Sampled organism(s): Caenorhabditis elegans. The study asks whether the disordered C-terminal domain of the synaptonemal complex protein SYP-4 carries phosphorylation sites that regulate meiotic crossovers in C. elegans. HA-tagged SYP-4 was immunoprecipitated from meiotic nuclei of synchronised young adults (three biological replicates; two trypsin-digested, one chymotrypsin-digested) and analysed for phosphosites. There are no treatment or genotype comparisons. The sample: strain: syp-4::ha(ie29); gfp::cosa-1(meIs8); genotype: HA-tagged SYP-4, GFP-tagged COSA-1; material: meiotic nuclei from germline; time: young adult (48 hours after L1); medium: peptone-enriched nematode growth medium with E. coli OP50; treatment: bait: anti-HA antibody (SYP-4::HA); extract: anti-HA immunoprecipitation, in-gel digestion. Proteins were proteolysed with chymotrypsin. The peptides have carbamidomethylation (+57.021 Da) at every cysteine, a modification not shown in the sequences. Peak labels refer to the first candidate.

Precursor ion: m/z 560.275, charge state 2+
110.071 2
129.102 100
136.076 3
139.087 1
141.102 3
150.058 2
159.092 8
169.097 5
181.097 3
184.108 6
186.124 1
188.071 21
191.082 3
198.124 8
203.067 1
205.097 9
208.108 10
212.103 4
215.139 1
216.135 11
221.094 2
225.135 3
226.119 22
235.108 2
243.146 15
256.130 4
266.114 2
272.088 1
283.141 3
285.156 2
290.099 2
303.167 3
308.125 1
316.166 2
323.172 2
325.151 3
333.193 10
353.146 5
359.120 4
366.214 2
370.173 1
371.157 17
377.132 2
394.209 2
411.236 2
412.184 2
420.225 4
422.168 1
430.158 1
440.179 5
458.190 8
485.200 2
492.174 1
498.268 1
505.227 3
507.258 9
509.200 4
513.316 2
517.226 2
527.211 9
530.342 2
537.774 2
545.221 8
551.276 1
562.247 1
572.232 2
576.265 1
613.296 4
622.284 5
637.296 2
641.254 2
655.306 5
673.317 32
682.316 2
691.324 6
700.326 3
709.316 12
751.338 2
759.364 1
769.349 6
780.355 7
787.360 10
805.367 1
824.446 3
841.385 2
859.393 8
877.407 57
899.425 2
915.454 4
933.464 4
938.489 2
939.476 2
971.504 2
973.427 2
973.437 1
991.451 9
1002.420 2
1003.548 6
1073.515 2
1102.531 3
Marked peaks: 159.09 is immonium W; 205.10 is y1; 225.14 is b2-H2O; 226.12 is b2-NH3; 243.15 is b2; 256.13 is int(PAS); 272.09 is int(SDS-H2O); 283.14 is int(NPA); 285.16 is int(SSK-H2O); 290.10 is int(SDS); 303.17 is int(SSK); 316.17 is y2-NH3; 323.17 is b3-NH3; 333.19 is y2; 370.17 is int(NPAS); 371.16 is int(PASD); 377.13 is int(SDSS); 394.21 is b4-NH3; 411.24 is b4; 420.23 is y3; 458.19 is int(PASDS); 498.27 is b5; 507.26 is y4; 545.22 is int(PASDSS); 551.28 is prec-H2O(2+); 613.30 is b6; 622.28 is y5; 682.32 is b7-H2O; 700.33 is b7; 709.32 is y6; 759.36 is a8; 769.35 is b8-H2O; 780.36 is y7; 787.36 is b8; 859.39 is y8-H2O; 877.41 is y8; 915.45 is b9; 973.44 is y9-H2O; 991.45 is y9
Plausible peptides:
1. KNPASDSSKW, probability 0.99
Formula: C48H74N14O17; Calculated mass: 1118.5356 Da; Protein match: Enolase (enol-1, Q27527); Residues: 262-271; Protein's organism: Caenorhabditis elegans; Residues the ladder does not order: none